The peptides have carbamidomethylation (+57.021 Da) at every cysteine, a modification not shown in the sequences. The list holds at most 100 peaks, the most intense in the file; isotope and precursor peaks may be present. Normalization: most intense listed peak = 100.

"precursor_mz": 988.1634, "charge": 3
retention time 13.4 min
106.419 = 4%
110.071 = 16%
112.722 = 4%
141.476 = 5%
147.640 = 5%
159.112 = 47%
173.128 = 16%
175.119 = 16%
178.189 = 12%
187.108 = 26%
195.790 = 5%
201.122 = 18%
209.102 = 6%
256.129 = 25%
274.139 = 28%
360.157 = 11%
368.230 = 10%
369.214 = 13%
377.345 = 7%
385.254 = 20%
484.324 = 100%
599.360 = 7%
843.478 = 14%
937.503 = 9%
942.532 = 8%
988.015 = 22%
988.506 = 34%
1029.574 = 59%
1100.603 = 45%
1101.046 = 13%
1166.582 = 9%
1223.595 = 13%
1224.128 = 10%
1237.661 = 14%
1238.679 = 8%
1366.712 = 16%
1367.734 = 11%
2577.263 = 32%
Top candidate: SVSLMDLQDTHAAQVEHASVMLDVPIR
ID confidence: very likely, 90%
Elemental formula: C126H208N36O42S2
Monoisotopic mass: 2961.4688 Da
Mass error: -0.2 ppm
Explained intensity: 70%
Bonds covered: 11 of 26
Precursor neutral mass: 2961.468 Da
Assignments: y_1 (175.119), y_3 (385.254), y_4 (484.324), y_7 (843.478), y_8 (942.532), y_9 (1029.574), y_10 (1100.603), y_11 (1237.661), y_12 (1366.712), b_2 (187.108), b_3 (274.139), y_3-NH3 (368.230), b_3-H2O (256.129), b_4-H2O (369.214), a_2 (159.112), internal-SL-CO (173.128), internal-SL (201.122), internal-HA (209.102), internal-LMD (360.157), imm(H) (110.071)

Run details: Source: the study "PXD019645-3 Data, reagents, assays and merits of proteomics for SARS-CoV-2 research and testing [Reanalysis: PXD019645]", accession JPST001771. Sample details: material: cells. Peptides were generated by digestion with trypsin. The experiment used Orbitrap Fusion Lumos as its mass spectrometer.